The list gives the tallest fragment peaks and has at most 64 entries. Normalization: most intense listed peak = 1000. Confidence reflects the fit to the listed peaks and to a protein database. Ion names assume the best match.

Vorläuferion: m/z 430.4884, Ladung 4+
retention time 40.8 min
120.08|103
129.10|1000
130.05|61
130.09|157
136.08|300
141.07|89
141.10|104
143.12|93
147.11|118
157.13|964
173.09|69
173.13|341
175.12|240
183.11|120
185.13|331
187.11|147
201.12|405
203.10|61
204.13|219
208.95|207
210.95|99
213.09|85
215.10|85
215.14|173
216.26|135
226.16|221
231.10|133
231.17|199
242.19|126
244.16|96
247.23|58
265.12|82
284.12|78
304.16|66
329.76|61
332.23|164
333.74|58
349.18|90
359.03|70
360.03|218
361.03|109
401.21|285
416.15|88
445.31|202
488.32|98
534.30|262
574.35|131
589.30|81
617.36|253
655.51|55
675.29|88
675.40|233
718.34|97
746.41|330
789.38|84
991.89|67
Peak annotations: y1-H2O (129.10), y1-NH3 (130.09), Imm-Y (136.08), y1 (147.11), a2 (157.13), b2 (185.13), y2-NH3 (187.11), y2 (204.13), y3 (332.23), y4 (445.31), y5 (574.35), y6 (675.40), PKYEEA internal (718.34)
Peptide call: ALAPKYEEAATELKGK
Est. probability: 90%
Could also be: none in contention
Molecular formula: C77H127N19O25
Error: -0.3 ppm
Backbone bonds with an ion: 7 of 15
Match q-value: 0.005
Precursor neutral mass: 1717.924 Da
Order not fixed by the main ion series: A1-L2, A3-A10

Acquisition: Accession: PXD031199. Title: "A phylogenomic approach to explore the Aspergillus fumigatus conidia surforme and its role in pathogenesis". Sample conditions: material: conidial surface peptides (trypsin shaving); medium: potato dextrose agar. Protease used: trypsin. Acquired on Q Exactive HF.